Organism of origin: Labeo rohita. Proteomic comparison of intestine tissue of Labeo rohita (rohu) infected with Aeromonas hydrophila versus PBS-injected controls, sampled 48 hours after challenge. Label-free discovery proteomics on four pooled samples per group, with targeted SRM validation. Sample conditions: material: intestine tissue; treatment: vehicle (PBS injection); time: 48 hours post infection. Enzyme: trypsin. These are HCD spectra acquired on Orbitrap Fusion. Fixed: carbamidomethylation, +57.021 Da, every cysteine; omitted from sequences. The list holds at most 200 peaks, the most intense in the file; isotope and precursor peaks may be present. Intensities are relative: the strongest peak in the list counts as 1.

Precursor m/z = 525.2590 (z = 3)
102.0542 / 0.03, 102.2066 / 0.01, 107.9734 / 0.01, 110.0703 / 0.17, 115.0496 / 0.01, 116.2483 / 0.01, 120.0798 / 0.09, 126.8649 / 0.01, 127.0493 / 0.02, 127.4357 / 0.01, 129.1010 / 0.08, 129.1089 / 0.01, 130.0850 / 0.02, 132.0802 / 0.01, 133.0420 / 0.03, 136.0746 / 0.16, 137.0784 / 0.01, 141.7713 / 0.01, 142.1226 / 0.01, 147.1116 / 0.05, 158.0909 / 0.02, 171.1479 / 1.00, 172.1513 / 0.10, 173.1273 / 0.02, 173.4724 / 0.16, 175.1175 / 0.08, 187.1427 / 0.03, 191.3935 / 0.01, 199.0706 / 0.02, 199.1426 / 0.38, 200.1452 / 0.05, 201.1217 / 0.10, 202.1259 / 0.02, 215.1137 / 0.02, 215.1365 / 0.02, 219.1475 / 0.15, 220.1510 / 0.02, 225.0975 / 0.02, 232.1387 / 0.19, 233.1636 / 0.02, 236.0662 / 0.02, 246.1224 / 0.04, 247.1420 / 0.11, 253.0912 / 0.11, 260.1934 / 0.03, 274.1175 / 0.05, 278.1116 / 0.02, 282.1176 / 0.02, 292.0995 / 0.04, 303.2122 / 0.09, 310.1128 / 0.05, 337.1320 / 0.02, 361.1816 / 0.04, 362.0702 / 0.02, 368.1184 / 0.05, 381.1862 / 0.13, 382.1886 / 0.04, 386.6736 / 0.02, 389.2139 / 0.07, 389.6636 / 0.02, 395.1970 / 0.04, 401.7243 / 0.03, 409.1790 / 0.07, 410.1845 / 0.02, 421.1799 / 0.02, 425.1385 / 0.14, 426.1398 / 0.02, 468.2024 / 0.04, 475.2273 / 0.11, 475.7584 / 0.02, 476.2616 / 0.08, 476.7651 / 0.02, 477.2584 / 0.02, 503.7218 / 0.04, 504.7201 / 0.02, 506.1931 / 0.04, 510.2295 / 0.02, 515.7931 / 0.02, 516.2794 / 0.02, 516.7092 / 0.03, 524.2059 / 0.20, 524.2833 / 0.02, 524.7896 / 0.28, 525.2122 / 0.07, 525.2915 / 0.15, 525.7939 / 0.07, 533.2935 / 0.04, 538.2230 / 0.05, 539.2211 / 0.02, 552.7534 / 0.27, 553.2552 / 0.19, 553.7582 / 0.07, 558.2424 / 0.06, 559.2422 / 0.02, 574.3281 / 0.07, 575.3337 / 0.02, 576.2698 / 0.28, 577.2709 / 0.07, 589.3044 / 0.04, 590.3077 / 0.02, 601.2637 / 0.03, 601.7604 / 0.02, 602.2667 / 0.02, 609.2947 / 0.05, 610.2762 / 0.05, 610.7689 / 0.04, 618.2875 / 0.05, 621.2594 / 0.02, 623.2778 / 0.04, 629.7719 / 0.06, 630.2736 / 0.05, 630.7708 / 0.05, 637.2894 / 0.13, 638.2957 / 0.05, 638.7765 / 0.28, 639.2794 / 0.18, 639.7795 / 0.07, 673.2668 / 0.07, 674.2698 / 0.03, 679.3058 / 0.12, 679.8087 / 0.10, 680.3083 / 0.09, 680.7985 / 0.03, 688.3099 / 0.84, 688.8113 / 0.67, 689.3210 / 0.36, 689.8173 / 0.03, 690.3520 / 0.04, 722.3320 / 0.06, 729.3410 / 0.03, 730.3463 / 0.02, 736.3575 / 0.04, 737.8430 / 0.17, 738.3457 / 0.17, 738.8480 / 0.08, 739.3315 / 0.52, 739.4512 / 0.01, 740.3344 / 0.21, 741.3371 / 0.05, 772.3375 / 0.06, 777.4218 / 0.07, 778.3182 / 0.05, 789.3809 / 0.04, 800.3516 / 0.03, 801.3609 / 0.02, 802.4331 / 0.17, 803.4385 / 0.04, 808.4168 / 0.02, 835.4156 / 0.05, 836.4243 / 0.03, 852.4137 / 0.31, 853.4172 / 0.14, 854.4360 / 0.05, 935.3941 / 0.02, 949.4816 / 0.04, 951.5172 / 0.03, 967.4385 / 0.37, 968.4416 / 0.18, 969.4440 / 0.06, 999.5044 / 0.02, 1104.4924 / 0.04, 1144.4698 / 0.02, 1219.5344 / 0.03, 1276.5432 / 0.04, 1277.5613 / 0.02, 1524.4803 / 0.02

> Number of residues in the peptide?
A total of 14 residues.

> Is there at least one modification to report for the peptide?
No.

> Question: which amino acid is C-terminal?
It is arginine (R).

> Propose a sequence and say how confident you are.
VVVGDHDIYTNEGR
Certainty: 99%

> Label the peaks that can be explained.
* 171.1479 = a2
* 688.3099 = y12 2+
* 688.8113 = y12 2+ isotope
* 739.3315 = y6
* 199.1426 = b2
* 967.4385 = y8
* 852.4137 = y7
* 576.2698 = y5
* 638.7765 = y11 2+
* 552.7534 = y9 2+
* 740.3344 = y6 isotope
* 232.1387 = y2
* 553.2552 = y9 2+ isotope
* 639.2794 = y11 2+ isotope
* 968.4416 = y8 isotope
* 110.0703 = imm. H
* 738.3457 = y13 2+ isotope
* 737.8430 = y13 2+
* 136.0746 = imm. Y
* 853.4172 = y7 isotope
* 425.1385 = int GDHD
* 679.3058 = y12-H2O 2+
* 253.0912 = int DH
* 475.2273 = y4
* 172.1513 = a2 isotope
* 679.8087 = y12-H2O 2+ isotope
* 680.3083 = y12-H2O 2+ 2nd isotope
* 175.1175 = y1
* 738.8480 = y13 2+ 2nd isotope
* 409.1790 = int VGDH
* 553.7582 = y9 2+ 2nd isotope
* 639.7795 = y11 2+ 2nd isotope
* 577.2709 = y5 isotope
* 629.7719 = y11-H2O 2+
* 969.4440 = y8 2nd isotope
* 630.2736 = y11-H2O 2+ isotope
* 368.1184 = int DHD
* 310.1128 = int GDH
* 741.3371 = y6 2nd isotope
* 200.1452 = b2 isotope
* 630.7708 = y11-H2O 2+ 2nd isotope
* 361.1816 = y3
* 1104.4924 = y9
* 589.3044 = b6-H2O
* 1276.5432 = y11
* 102.0542 = imm. E
* 1219.5344 = y10
* 601.2637 = y10-H2O 2+
* 601.7604 = y10-H2O 2+ isotope
* 590.3077 = b6-H2O isotope
* 215.1137 = y2-NH3
* 602.2667 = y10-H2O 2+ 2nd isotope
* 410.1845 = int VGDH isotope
* 426.1398 = int GDHD isotope
* 158.0909 = y1-NH3
* 225.0975 = int DH-CO
* 137.0784 = imm. Y isotope

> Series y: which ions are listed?
y1, y2, y3, y4, y5, y6, y7, y8, y9, y10, y11, y12 and y13.

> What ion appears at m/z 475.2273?
You are looking at y4 at m/z 475.2273, which corresponds to the last 4 residues (NEGR), charge 1+.

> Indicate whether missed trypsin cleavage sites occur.
Zero.